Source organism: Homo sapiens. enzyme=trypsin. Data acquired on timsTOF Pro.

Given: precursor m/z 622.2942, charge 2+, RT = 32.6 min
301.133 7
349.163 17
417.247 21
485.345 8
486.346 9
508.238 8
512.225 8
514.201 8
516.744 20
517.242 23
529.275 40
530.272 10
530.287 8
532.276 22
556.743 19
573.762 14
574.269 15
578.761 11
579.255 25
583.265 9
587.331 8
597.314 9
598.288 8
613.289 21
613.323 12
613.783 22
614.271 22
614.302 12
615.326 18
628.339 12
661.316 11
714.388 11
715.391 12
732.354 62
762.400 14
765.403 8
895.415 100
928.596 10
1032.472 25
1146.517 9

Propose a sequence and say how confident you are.
PNHYAEDLER
Certainty: confident, 99%

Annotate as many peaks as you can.
301.133 → int. HY
349.163 → b3
417.247 → y3
512.225 → b4
516.744 → y8++
517.242 → y8++ isotope
532.276 → y4
573.762 → y9++
574.269 → y9++ isotope
583.265 → b5
613.289 → prec-H2O++
613.783 → prec-NH3++
661.316 → y5
732.354 → y6
895.415 → y7
1032.472 → y8
1146.517 → y9